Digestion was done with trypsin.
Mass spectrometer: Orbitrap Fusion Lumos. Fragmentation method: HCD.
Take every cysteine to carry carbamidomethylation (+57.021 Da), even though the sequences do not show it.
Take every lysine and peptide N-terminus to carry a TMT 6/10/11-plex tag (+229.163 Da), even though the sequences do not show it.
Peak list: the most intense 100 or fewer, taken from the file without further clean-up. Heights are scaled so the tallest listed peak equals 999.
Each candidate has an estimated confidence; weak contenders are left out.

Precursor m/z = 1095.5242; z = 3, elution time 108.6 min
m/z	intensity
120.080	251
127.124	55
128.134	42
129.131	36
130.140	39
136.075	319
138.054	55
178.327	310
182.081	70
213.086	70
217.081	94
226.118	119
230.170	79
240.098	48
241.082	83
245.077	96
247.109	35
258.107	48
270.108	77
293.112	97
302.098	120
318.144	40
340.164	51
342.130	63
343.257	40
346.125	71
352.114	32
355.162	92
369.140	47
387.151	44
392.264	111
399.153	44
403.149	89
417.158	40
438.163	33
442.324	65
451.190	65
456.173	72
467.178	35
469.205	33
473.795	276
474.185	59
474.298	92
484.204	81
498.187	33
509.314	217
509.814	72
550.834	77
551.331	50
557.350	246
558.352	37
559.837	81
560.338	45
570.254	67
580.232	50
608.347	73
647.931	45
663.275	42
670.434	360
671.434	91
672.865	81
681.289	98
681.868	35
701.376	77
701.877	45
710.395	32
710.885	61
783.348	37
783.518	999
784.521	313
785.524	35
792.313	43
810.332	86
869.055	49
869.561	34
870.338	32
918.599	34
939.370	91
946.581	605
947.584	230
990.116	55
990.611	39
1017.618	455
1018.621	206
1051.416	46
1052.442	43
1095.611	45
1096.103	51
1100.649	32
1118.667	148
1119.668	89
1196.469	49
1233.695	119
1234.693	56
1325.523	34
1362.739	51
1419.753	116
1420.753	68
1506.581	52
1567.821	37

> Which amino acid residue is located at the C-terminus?
Tyrosine (Y).

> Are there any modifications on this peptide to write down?
The answer is no.

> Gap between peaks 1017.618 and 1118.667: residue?
A gap of 101.049 fits threonine (T), residue mass 101.048.

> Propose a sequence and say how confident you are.
#1 IVDILYATDEGFVIPDEGGPQEEQEEY | 0.99

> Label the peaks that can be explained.
F immonium	120.080
reporter ion	127.124
reporter ion	128.134
reporter ion	129.131
reporter ion	130.140
Y immonium	136.075
y1	182.081
int PD	213.086
int TD	217.081
int PQ	226.118
intact tag	230.170
int QE-H2O	240.098
int DE	245.077
int QE	258.107
y2-H2O	293.112
int DEG	302.098
int GGPQ	340.164
int PDE	342.130
b1	343.257
int TDE	346.125
int PQE	355.162
int QEE-H2O	369.140
int QEE	387.151
int PDEG	399.153
int TDEG	403.149
b2	442.324
int PDEGG	456.173
int PQEE	484.204
b3	557.350
b3 isotope	558.352
b4	670.434
b4 isotope	671.434
b5	783.518
b5 isotope	784.521
b5 2nd isotope	785.524
b6	946.581
b6 isotope	947.584
b7	1017.618
b7 isotope	1018.621
y8	1051.416
b8-H2O	1100.649
b8	1118.667
b8 isotope	1119.668
b9	1233.695
b9 isotope	1234.693
b10	1362.739
b11	1419.753
b11 isotope	1420.753
y13	1506.581

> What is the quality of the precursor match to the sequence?
Calculated m/z 1095.5239 implies an error of +0.3 ppm.